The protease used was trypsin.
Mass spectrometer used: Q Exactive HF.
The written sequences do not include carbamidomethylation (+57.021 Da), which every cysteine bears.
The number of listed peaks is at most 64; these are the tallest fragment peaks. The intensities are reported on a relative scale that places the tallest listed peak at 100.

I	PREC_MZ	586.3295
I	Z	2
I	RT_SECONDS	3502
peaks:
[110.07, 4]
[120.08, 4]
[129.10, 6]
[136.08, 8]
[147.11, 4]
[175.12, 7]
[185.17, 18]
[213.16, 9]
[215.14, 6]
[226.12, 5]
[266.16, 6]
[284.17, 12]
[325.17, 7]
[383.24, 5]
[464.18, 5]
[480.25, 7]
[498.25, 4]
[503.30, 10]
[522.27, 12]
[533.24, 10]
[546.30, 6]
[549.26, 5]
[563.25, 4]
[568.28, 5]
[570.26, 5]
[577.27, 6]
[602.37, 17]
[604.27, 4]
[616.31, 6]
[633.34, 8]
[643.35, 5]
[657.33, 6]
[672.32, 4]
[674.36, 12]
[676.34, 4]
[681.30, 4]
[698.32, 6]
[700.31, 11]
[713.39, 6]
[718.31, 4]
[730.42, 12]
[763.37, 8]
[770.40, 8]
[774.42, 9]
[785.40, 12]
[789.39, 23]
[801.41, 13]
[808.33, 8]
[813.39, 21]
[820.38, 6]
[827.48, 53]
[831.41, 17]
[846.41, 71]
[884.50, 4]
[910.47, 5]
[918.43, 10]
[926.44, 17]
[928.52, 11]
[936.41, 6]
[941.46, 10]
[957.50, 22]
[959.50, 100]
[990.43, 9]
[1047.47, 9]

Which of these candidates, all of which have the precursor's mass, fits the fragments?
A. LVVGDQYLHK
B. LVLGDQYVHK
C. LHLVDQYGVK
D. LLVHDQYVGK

Result: B, LVLGDQYVHK.

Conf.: 0.99
Assigned peaks: 110.07 -> imm. H, 129.10 -> y1-H2O, 136.08 -> imm. Y, 147.11 -> y1, 185.17 -> a2, 213.16 -> b2, 266.16 -> y2-H2O, 284.17 -> y2, 383.24 -> y3, 464.18 -> internal-GDQY, 480.25 -> y8²⁺, 546.30 -> y4, 657.33 -> y5-NH3, 674.36 -> y5, 789.39 -> y6, 846.41 -> y7, 959.50 -> y8